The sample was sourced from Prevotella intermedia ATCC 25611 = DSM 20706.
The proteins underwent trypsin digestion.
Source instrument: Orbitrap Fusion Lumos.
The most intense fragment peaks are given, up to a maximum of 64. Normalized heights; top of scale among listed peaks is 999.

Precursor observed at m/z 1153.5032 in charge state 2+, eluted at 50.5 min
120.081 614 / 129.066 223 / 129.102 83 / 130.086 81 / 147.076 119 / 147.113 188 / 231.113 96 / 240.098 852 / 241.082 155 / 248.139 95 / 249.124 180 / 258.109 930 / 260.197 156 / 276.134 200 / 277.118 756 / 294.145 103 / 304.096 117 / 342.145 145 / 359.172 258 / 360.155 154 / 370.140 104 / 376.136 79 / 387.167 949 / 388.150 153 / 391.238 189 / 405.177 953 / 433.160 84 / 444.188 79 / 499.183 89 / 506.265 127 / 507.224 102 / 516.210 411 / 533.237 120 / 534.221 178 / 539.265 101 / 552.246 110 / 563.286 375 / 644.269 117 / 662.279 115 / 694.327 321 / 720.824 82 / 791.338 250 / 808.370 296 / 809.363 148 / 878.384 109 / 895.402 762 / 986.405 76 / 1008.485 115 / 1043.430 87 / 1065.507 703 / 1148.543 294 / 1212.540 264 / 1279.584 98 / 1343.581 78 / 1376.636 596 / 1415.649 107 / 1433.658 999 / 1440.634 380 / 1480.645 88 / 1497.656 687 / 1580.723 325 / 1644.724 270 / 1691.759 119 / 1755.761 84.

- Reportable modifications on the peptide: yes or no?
  Yes, as follows: oxidation on M10.

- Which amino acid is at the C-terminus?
  Residue: lysine (K).

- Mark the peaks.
  120.08 = immonium F; 129.10 = y1-H2O; 130.09 = y1-NH3; 147.11 = y1; 240.10 = b2-H2O; 241.08 = b2-NH3; 248.14 = internal QF-CO; 249.12 = internal FE-CO; 258.11 = b2; 260.20 = y2; 276.13 = internal QF; 277.12 = internal FE; 304.10 = internal MGD; 376.14 = internal PMM[Oxidation]; 387.17 = b3-H2O; 388.15 = b3-NH3; 391.24 = y3; 405.18 = b3; 433.16 = internal GPMM[Oxidation]; 506.27 = y4; 516.21 = b4-H2O; 533.24 = internal QFEQ; 534.22 = b4; 552.25 = internal FEQF; 563.29 = y5; 644.27 = b5-H2O; 662.28 = b5; 694.33 = y6; 720.82 = y13^2; 791.34 = b6-H2O; 808.37 = y7; 895.40 = y8; 1008.49 = y9; 1065.51 = y10; 1148.54 = y11-CH4SO; 1212.54 = y11; 1279.58 = y12-CH4SO; 1343.58 = y12; 1376.64 = y13-CH4SO; 1433.66 = y14-CH4SO; 1440.63 = y13; 1497.66 = y14; 1580.72 = y15-CH4SO; 1644.72 = y15; 1755.76 = y16-NH3

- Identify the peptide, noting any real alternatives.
  EQFEQFGPMM[Oxidation]GLSNMGDMIK 95%

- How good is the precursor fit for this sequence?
  m/z (calc) = 1153.5016; error = +1.3 ppm.

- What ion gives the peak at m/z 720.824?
  m/z 720.824 = y13^2; the last 13 residues (PMMGLSNMGDMIK), charge 2+.